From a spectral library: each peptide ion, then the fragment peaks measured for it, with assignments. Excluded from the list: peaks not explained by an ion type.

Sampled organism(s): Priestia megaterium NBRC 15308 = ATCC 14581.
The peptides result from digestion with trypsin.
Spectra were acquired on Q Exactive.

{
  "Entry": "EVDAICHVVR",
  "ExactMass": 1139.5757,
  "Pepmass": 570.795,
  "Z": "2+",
  "x": [84.045, 86.097, 88.040, 102.055, 110.071, 159.076, 175.119, 187.071, 201.123, 211.107, 241.075, 274.187, 307.164, 326.135, 340.146, 373.254, 399.221, 510.315, 596.292, 613.322, 726.407, 797.446, 912.473],
  "RelativeIntensity": [2749, 7700, 1190, 2336, 1764, 615, 6108, 1105, 10000, 3245, 1595, 1504, 813, 5352, 1677, 1621, 834, 1763, 848, 8145, 1497, 1025, 771],
  "annotation": ["immonium E-H2O", "immonium L/I", "immonium D", "a1", "immonium H", "int DA-CO", "y1", "int DA", "a2", "b2-H2O", "int CH", "y2", "y5(2+)", "b3-H2O", "int CHV", "y3", "y7(2+)", "y4", "y5-NH3", "y5", "y6", "y7", "y8"]
}
Confidence: almost certain, 99%